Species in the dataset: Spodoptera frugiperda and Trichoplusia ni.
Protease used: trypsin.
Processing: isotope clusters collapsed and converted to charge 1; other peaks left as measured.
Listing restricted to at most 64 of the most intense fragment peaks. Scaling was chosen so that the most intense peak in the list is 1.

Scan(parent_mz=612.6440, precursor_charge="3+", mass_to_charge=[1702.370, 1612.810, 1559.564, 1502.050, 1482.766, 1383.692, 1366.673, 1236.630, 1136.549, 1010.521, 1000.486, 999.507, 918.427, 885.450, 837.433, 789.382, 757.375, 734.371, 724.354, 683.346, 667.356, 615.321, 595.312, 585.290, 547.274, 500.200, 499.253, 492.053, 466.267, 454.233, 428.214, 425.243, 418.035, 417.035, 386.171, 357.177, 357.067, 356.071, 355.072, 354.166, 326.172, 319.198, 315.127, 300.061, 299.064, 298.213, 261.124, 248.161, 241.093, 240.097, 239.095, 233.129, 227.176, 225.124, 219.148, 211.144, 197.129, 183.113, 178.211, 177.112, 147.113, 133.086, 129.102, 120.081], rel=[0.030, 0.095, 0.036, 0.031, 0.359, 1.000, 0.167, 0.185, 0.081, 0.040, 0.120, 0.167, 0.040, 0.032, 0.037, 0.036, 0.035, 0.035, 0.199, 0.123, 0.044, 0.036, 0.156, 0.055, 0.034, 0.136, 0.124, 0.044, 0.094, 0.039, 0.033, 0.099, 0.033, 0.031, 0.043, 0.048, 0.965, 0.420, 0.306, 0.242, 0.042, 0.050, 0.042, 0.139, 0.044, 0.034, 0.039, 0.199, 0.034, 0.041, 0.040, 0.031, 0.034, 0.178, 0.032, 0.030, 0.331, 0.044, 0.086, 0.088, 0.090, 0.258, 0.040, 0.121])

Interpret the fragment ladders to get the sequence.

The precursor's neutral mass is 1834.910 Da, given m/z 612.6440 and charge 3+.

We read the y series from the C-terminus, starting from water plus a proton (19.018):
y1 147.113: +128.095 = K
y2 248.161: +101.048 = T
y3 319.198: +71.037 = A
y4 466.267: +147.069 = F
y5 595.312: +129.045 = E
y6 724.354: +129.042 = E
y7 837.433: +113.079 = L/I
y? 1236.630: +399.197 = a gap that this step does not resolve
y? 1383.692: +147.062 = F
y? 1482.766: +99.074 = V
What is left from the last y ion to MH+: 353.15 = a gap that this step does not resolve

From a start of one proton (1.007), the b ions read from the N-terminal end:
b? 225.124: +224.117 = a gap that this step does not resolve
b? 354.166: +129.042 = E
b? 885.450: +531.284 = a gap that this step does not resolve

Across the two ladders, b 885.450 to the complement of y 1236.630: 285.16 = possibly E + R, or V + W
Across the two ladders, b 885.450 to the complement of y 837.433: 114.04 = N

Putting the steps together: [gap 224.117]EVF[gap 285.16]NLEEFATK. This is not a full sequence. Leu and Ile weigh the same, so both are written L.

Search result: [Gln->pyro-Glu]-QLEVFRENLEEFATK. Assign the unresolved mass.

The gap of 224.117 is [Gln->pyro-Glu]-QL, calculated 224.116.
The gap of 285.16 is RE, calculated 285.144.
Calculated mass 1834.910 Da; observed 1834.910 Da.

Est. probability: 0.99
Assignments:
F immonium	120.081
y1-18	129.102
y1	147.113
a2	197.129
b2	225.124
y2	248.161
y3	319.198
a3	326.172
b3	354.166
ENL internal	357.177
y4	466.267
y5	595.312
y11-18^2+	683.346
y6	724.354
y7	837.433
b7	885.450
y10	1236.630
y11-17	1366.673
y11	1383.692
y12	1482.766